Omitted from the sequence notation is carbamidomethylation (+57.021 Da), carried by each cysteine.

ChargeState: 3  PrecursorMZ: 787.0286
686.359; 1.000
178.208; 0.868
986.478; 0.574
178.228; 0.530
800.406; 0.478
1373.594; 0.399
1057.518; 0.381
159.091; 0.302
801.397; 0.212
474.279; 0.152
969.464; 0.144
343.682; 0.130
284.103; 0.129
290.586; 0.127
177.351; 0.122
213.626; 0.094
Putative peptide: MSQSHEDSLTSVAWNPDGK[GG]R
Match probability: 0.90
Chemical formula: C97H151N31O36S | Theoretical neutral mass: 2358.0659 Da | Organism: Homo sapiens | Observed mass: 2358.064 Da
Marked peaks: 474.28 y3; 686.36 y5; 343.68 y5++; 800.41 y6; 986.48 y7; 1057.52 y8; 1373.59 b13; 969.46 y7-NH3; 159.09 imm(W)

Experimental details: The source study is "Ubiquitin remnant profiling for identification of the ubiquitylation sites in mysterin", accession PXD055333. The origin of the sample is Homo sapiens. Recorded for this sample: strain: HEK293T; material: cells; genotype: mysterin wild type overexpression; extract: K-ε-GG ubiquitin remnant peptide enrichment. Digest: trypsin. Tandem mass spectra were obtained on Orbitrap Fusion Lumos by means of HCD fragmentation.